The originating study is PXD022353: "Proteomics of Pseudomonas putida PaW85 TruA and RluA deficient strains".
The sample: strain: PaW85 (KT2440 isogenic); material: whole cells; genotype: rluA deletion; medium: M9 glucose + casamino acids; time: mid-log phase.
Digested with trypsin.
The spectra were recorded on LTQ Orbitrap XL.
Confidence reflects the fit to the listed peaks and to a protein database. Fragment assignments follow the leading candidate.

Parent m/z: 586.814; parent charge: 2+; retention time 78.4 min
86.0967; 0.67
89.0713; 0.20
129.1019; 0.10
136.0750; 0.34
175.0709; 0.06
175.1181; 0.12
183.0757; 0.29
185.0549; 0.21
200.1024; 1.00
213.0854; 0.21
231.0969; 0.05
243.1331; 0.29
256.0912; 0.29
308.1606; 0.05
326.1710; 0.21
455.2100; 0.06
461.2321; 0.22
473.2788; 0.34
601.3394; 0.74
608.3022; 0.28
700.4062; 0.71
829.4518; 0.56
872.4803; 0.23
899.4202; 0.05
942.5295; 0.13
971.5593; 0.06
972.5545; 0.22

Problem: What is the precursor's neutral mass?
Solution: 1171.613 Da, obtained as 2 × (m/z − 1.00728).

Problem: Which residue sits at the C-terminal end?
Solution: Arginine [R].

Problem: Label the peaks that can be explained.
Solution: y1 (175.1181) | y4 (473.2788) | y5 (601.3394) | y6 (700.4062) | y7 (829.4518) | y8 (942.5295) | b2 (231.0969) | b2-H2O (213.0854) | b3-H2O (326.1710) | b4-H2O (455.2100) | internal QA (200.1024) | internal LE (243.1331) | immonium L/I (86.0967)

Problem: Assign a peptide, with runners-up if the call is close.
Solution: ETLEVQAQVR (99%)

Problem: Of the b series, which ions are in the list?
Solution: b2.

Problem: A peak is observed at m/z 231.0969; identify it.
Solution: The ion b2 gives the peak at m/z 231.0969; it corresponds to the first 2 residues (ET), charge 1+.